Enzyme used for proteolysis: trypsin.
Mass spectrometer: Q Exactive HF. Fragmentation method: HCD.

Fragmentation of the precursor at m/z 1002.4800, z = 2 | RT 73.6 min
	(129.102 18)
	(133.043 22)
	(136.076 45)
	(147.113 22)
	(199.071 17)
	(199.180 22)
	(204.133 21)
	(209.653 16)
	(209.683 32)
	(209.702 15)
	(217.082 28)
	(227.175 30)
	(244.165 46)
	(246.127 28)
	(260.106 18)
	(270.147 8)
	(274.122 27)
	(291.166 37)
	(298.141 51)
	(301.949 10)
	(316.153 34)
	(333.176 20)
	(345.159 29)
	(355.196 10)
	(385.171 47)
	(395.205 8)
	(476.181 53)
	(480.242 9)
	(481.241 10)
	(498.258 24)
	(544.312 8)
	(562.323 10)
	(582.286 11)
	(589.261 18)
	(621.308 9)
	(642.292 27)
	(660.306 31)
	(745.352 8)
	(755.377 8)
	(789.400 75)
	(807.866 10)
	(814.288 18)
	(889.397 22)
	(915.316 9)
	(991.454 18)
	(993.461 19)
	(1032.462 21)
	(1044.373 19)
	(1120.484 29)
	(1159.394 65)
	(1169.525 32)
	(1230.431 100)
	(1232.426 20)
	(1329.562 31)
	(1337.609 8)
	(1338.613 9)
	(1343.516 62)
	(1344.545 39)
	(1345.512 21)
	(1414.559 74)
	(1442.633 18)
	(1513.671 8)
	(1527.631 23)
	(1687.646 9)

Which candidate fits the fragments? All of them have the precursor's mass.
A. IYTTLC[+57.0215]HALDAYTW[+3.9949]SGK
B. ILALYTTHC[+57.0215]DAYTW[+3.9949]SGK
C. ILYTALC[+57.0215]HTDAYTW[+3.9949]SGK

The peptide is ILYTALC[+57.0215]HTDAYTW[+3.9949]SGK (C). Match counts for b and y ions: 6 for A, 9 for B and 15 for C.

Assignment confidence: 90%
Annotation:
136.076 immonium Y
291.166 y3
1169.525 y10
1329.562 y11
227.175 b2
345.159 internal ALC[+57.0215]
147.113 y1
889.397 y15 2+
199.180 a2
133.043 immonium C(cam)
204.133 y2
1032.462 y9
129.102 y1-H2O
1442.633 y12
582.286 y5
481.241 y4
807.866 y14 2+
562.323 b5
621.308 b11-H2O 2+
544.312 b5-H2O
745.352 y6
1513.671 y13